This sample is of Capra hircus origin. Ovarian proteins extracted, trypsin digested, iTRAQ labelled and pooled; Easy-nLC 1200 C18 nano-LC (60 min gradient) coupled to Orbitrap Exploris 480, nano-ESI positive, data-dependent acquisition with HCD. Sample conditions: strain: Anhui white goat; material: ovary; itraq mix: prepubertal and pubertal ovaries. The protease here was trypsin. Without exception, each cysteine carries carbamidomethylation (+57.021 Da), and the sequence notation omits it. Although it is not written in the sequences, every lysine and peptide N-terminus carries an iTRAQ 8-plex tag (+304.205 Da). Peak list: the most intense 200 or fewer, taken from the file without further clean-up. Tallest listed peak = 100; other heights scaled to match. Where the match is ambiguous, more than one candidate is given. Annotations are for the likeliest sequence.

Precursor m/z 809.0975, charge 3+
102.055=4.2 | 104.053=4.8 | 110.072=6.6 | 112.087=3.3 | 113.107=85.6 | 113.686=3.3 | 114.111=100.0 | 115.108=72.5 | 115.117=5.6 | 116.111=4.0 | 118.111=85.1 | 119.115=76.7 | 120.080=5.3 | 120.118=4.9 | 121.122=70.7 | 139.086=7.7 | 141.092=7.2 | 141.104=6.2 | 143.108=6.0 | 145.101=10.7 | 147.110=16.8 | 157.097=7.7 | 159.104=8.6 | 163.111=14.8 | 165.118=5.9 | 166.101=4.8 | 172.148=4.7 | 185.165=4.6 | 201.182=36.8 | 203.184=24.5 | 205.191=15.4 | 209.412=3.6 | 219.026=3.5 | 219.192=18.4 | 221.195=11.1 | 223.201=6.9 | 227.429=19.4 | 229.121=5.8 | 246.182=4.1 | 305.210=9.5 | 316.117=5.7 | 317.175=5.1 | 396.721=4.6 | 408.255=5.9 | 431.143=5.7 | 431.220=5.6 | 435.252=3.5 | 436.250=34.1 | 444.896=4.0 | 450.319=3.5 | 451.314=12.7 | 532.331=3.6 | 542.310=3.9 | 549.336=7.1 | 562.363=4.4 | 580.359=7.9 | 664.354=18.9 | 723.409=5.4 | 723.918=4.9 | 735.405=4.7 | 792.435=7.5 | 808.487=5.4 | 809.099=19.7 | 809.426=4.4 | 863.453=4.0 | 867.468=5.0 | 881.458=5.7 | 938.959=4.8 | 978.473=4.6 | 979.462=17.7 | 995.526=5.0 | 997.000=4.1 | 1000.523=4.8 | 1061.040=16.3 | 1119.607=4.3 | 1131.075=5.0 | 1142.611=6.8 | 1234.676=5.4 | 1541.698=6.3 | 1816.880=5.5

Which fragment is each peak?
  102.055 E immonium
  104.053 M immonium
  112.087 R-NH3 immonium
  113.107 tag reporter
  114.111 tag reporter
  115.108 tag reporter
  115.117 tag reporter
  116.111 tag reporter
  118.111 tag reporter
  119.115 tag reporter
  120.118 tag reporter
  121.122 tag reporter
  305.210 intact tag
  396.721 y4++
  408.255 a1
  436.250 b1
  451.314 y1
  549.336 b2
  580.359 y2
  664.354 b3
  735.405 b4
  792.435 y4
  809.099 precursor+++
  809.426 precursor+++ M+1
  881.458 y13++
  938.959 y14++
  979.462 b6
  995.526 y15++
  1234.676 y8

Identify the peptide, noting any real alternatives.
MLDAEDIVNTARPDEK
Confidence in the match: very strong, 99%
Competing matches: none in contention

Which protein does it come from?
Actinin alpha 4 (A0A8C2RD35), residues 156 to 171 (other genes whose proteins hold it: 3).

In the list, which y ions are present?
y1, y2, y4, y8, y13, y14 and y15.

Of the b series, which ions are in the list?
b1, b2, b3, b4 and b6.

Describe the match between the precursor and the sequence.
The calculated m/z is 809.0999, so the error is -3.0 ppm.